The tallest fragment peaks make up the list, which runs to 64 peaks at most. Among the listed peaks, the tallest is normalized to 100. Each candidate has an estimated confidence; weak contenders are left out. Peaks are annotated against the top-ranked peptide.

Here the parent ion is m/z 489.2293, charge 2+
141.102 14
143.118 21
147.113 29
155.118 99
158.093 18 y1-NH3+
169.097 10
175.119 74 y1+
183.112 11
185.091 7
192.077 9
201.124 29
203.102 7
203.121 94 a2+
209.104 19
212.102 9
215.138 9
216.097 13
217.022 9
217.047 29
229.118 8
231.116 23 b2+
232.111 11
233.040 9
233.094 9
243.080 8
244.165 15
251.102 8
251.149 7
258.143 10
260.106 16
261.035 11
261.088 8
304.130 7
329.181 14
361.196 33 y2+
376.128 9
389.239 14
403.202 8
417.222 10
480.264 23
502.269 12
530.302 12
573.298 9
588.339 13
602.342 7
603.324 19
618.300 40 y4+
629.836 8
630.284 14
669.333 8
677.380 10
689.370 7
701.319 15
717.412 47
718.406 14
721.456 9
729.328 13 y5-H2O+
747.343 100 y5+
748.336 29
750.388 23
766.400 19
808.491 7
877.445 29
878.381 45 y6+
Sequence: VMEQEWR - almost certain
Matched intensity: 34%; Neutral mass: 976.444 Da; Residues the ladder does not order: Q4-E5
Probable co-eluting peptide: EVFTVNNR [z=2] - 229.118 is b2+ | 403.202 is y3+ | 502.269 is y4+ | 603.324 is y5+ | 750.388 is y6+

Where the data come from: Taxon: Bos taurus. Conditions of this sample: material: anterior pituitary; time: 21 weeks of age. Proteins were proteolysed with trypsin. Run on Q Exactive HF, fragmented with HCD.